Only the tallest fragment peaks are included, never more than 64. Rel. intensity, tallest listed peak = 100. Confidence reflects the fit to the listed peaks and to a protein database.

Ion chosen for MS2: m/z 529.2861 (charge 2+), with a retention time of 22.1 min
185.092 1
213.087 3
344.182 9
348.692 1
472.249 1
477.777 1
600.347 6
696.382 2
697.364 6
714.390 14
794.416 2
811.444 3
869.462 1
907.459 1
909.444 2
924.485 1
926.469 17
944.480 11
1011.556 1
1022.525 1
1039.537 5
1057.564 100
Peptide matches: {"REVSKNPDL": "high"}
Theoretical neutral mass: 1056.5564 Da; Precursor error: +1.2 ppm; Backbone bonds with an ion: 5 of 8; Protein match: Prostaglandin E2 receptor EP4 subtype (PTGER4, P35408); Residues the ladder does not order: R1-S4
Interpreted peaks:
| m/z | ion |
|---|---|
| 344.18 | y3 |
| 348.69 | b6-H2O 2+ |
| 472.25 | b4 |
| 600.35 | b5 |
| 696.38 | b6-H2O |
| 697.36 | b6-NH3 |
| 714.39 | b6 |
| 794.42 | b7-NH3 |
| 811.44 | b7 |
| 909.44 | b8-NH3 |
| 926.47 | b8 |
| 1057.56 | precursor |

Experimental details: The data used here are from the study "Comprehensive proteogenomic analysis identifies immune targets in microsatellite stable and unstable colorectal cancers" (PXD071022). Taxon: Homo sapiens. Enzyme: none (no digestion step). Mass spectrometer used: Orbitrap Ascend.